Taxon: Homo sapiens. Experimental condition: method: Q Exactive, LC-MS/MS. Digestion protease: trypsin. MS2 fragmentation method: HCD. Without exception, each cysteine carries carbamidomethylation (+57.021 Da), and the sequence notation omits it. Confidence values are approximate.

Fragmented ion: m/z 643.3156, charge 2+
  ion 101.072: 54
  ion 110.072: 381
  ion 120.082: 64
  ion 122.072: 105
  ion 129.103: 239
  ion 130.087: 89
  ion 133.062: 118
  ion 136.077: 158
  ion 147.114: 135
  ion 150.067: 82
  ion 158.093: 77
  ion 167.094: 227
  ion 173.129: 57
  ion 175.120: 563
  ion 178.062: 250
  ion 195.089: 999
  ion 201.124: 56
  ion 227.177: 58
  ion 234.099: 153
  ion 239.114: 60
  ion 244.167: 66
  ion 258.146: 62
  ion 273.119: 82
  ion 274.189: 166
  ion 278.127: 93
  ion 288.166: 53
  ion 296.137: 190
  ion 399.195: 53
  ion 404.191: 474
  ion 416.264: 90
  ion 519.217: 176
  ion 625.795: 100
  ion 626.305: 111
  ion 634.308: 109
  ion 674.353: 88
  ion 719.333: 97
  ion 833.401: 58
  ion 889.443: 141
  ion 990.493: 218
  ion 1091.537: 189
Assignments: Imm-H (110.072); y1-NH3 (158.093); a2 (167.094); int(LS-CO) (173.129); y1 (175.120); b2 (195.089); int(LS) (201.124); int(HT) (239.114); int(GLS) (258.146); y2-NH3 (273.119); b3-H2O (278.127); b3 (296.137); y3 (404.191); y4 (519.217); precursor-H2O++ (634.308); y6 (719.333); y8 (889.443); y9 (990.493); y10 (1091.537)
Plausible peptides:
1. GHTTGLSLN[+0.9840]NDR, probability 0.98
Formula: C51H84N18O21 | Theoretical neutral mass: 1284.6058 Da | Mass error: +8.4 ppm | Bonds covered: 7 of 11 | Source protein: Microsomal triglyceride transfer protein large subunit (MTTP, P55157) | Residues: 21-32 | Protein's organism: Homo sapiens | Stretches of unproven order: G1-H2, G5-L6, S7-L8, N10-D11